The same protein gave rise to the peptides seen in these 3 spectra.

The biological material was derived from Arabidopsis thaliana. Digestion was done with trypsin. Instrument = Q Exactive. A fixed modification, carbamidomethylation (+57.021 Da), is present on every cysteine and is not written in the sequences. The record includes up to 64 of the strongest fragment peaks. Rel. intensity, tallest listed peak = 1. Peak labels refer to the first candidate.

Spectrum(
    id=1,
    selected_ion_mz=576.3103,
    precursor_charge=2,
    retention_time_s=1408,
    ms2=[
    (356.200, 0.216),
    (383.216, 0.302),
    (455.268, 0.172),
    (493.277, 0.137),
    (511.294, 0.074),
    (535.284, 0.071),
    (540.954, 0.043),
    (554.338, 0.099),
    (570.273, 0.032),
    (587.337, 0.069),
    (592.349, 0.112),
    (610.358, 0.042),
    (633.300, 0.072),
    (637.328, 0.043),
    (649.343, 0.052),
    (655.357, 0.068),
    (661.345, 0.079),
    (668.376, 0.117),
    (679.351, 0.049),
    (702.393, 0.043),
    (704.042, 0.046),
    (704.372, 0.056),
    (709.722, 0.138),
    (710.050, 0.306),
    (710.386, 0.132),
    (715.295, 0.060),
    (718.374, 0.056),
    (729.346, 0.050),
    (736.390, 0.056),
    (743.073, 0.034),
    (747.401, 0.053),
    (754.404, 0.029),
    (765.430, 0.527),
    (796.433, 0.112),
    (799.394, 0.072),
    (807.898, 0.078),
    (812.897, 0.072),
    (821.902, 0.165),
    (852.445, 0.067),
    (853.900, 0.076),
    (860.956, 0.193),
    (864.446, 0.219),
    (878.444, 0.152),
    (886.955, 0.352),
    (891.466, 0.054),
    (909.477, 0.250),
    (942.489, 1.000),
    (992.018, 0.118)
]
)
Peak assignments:
* 356.20 = y3
* 383.22 = y7²⁺
* 455.27 = y4
* 511.29 = int(PNVVT)
* 554.34 = y5
* 610.36 = int(PNVVTV)
* 668.38 = y6
* 679.35 = b7-H2O
* 747.40 = y7-H2O
* 765.43 = y7
* 796.43 = b8
* 852.45 = y8
* 891.47 = y9-H2O
* 909.48 = y9
Interpretation: ELGSPNVVTVH (0.99)

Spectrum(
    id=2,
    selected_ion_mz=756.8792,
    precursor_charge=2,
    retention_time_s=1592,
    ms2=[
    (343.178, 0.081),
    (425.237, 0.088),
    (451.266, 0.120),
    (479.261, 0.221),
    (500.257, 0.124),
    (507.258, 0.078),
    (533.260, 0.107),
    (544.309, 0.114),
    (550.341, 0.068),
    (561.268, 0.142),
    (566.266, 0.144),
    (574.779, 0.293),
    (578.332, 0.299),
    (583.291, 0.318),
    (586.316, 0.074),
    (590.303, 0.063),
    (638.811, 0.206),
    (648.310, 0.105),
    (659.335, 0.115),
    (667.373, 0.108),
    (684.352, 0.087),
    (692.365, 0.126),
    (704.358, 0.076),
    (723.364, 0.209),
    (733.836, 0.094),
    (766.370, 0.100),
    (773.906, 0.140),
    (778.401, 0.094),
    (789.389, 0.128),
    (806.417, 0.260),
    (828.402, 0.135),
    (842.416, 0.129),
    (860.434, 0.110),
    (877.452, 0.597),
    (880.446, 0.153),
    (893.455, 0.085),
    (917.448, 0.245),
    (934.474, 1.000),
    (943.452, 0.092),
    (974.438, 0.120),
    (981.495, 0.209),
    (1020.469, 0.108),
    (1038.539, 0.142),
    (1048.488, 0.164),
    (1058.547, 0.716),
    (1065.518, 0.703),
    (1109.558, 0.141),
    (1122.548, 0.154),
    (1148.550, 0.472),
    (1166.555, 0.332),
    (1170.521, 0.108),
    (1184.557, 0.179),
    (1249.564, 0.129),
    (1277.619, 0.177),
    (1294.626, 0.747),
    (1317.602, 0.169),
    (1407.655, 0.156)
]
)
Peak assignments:
* 451.27 = a4
* 479.26 = b4
* 533.26 = b10²⁺
* 561.27 = y5-H2O
* 574.78 = b11-H2O²⁺
* 578.33 = b5
* 638.81 = b12-H2O²⁺
* 692.37 = b6
* 704.36 = b13²⁺
* 789.39 = b7-NH3
* 806.42 = b7
* 860.43 = b8-NH3
* 877.45 = b8
* 917.45 = b9-NH3
* 934.47 = b9
* 1048.49 = b10-NH3
* 1065.52 = b10
* 1148.55 = b11-H2O
* 1166.56 = b11
* 1294.63 = b12
Interpretation: LDHLVNNAGMTQIS (0.99)

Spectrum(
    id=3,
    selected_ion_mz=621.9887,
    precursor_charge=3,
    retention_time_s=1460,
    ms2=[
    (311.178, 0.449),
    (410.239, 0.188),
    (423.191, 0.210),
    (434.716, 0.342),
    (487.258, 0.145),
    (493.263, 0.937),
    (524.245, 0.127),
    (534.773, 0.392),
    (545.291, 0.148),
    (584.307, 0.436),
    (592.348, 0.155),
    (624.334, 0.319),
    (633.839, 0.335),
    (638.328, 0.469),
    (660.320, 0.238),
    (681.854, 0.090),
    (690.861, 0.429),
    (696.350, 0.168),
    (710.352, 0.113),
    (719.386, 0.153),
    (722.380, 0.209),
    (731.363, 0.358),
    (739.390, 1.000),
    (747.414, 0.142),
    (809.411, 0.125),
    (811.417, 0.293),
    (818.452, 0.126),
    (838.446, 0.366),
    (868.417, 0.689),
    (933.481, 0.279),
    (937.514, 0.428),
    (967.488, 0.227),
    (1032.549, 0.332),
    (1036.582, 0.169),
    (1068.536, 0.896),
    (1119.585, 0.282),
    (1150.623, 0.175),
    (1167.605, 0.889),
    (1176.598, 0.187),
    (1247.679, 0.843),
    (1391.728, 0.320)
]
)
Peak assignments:
* 410.24 = int(PNVV)
* 434.72 = y8²⁺
* 534.77 = y10²⁺
* 545.29 = y5
* 584.31 = y11²⁺
* 633.84 = y12²⁺
* 660.32 = y6
* 681.85 = y13-H2O²⁺
* 690.86 = y13²⁺
* 731.36 = y7
* 739.39 = y14²⁺
* 811.42 = y16²⁺
* 868.42 = y8
* 967.49 = y9
* 1068.54 = y10
* 1167.61 = y11
Interpretation: ELGSPNVVTVHADVSKPD (0.99)

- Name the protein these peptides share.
  11-beta-hydroxysteroid dehydrogenase 1A (HSD1, P0DKC5).

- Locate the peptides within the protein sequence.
  ELGSPNVVTVH (93-103), ELGSPNVVTVHADVSKPD (93-110), LDHLVNNAGMTQIS (126-139).

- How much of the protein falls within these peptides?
  The covered part amounts to 32 of 349 residues (9%).